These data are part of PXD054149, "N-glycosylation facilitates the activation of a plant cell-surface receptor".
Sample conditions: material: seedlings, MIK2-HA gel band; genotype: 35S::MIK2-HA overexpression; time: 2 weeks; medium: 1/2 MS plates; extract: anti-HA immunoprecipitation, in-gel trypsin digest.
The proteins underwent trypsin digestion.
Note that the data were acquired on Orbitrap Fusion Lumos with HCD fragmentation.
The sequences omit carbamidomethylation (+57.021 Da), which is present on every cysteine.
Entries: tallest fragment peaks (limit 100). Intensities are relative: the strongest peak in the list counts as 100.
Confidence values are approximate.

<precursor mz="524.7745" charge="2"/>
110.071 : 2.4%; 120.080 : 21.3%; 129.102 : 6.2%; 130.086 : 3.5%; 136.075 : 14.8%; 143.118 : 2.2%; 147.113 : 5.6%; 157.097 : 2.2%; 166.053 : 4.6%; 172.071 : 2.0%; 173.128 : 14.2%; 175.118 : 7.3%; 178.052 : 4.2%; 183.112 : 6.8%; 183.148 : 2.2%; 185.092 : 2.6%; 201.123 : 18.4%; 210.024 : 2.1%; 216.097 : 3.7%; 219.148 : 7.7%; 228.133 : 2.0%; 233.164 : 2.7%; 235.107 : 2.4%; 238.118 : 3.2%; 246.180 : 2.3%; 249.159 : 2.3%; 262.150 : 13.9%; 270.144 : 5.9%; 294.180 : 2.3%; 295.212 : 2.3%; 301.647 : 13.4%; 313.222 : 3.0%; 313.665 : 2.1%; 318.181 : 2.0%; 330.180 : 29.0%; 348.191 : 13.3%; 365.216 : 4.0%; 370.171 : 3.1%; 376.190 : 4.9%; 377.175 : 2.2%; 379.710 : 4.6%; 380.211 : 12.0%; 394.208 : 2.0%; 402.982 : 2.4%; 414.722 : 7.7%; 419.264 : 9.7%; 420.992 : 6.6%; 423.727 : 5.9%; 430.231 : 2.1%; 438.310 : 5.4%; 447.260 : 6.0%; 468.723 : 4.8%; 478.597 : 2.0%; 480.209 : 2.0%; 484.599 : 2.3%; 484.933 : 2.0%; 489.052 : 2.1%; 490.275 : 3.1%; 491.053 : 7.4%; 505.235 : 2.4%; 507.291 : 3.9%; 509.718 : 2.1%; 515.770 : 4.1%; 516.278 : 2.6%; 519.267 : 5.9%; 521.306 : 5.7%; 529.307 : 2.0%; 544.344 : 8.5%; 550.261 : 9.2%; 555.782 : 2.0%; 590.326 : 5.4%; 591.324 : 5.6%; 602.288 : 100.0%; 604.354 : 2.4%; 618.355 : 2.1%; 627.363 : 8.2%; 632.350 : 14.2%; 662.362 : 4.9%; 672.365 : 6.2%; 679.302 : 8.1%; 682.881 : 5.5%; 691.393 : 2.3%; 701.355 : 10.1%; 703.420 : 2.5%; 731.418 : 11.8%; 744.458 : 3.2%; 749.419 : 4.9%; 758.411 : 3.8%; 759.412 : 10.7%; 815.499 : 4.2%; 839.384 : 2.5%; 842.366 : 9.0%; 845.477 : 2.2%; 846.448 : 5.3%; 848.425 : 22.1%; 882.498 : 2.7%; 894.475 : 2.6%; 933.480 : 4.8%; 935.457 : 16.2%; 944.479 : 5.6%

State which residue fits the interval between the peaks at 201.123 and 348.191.
The difference is 147.068, which corresponds to phenylalanine (F), residue mass 147.068.

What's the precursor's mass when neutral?
The expression (m/z − 1.00728) × 2 evaluates to 1047.534 Da.

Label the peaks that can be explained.
175.118: y1 | 262.150: y2 | 377.175: y3 | 505.235: y4 | 602.288: y5 | 301.647: y5++ | 701.355: y6 | 848.425: y7 | 935.457: y8 | 201.123: b2 | 348.191: b3 | 447.260: b4 | 672.365: b6 | 183.112: b2-H2O | 330.180: b3-H2O | 173.128: a2 | 419.264: a4 | 515.770: p-H2O++ | 235.107: SF internal | 120.080: imm F

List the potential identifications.
ISFVPQDSR 99%